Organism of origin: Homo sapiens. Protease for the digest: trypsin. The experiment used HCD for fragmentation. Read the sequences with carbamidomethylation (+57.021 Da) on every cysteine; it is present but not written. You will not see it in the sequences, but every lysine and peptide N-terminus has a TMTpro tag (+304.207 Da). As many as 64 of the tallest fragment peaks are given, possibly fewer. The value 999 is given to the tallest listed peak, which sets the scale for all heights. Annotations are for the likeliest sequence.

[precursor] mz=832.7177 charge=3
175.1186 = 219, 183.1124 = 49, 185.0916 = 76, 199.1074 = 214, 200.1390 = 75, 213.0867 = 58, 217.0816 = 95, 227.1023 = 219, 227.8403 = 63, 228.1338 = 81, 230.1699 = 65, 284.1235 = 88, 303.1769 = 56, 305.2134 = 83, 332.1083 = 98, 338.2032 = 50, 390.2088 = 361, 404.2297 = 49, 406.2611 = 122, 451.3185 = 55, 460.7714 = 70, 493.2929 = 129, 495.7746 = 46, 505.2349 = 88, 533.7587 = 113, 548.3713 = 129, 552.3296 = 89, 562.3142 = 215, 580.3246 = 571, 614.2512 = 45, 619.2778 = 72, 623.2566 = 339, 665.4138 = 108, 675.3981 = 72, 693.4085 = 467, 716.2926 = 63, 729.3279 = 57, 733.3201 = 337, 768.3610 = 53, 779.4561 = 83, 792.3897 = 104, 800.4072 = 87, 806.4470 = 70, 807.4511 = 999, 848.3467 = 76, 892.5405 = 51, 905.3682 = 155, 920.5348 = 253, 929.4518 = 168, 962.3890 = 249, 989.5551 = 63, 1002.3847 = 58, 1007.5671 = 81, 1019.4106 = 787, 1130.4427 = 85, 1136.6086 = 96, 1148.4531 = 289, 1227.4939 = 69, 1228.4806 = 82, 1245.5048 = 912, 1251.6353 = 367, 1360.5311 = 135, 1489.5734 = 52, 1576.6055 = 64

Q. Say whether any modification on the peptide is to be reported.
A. No reportable modification.

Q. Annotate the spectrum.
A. y1 +R (175.1186), y2 +Q (303.1769), y3 +S (390.2088), y4 +D (505.2349), y5 +N (619.2778), y6 +N (733.3201), y7 +D (848.3467), y8 +G (905.3682), y9 +G (962.3890), y10 +G (1019.4106), y11 +E (1148.4531), y12 +P (1245.5048), y12^2 (623.2566), y13 +D (1360.5311), y14 +E (1489.5734), y15 +S (1576.6055), b1 +T (406.2611), b2 +S (493.2929), b3 +S (580.3246), b4 +L (693.4085), b5 +N (807.4511), b6 +L (920.5348), b7 +S (1007.5671), b8 +E (1136.6086), b9 +D (1251.6353), y6-17 (716.2926), y10-17 (1002.3847), y11-18 (1130.4427), y12-18 (1227.4939), y12-17 (1228.4806), y12-18^2 (614.2512), b3-18 (562.3142), b4-18 (675.3981), b7-18 (989.5551), a3 (552.3296), a4 (665.4138), a5 (779.4561), a6 (892.5405), int. DP-28 (185.0916), int. PE-28 (199.1074), int. LN-28 (200.1390), int. DP (213.0867), int. SE (217.0816), int. PE (227.1023), int. LN (228.1338), int. PEG (284.1235), int. SED (332.1083), tag ion (305.2134)

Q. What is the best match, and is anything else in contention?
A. TSSLNLSEDPEGGGDNNDSQR (very strong)

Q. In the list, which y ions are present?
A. y1, y2, y3, y4, y5, y6, y7, y8, y9, y10, y11, y12, y13, y14 and y15.

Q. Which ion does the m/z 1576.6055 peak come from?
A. The peak at m/z 1576.6055 comes from y15, that is, the last 15 residues (SEDPEGGGDNNDSQR), charge 1+.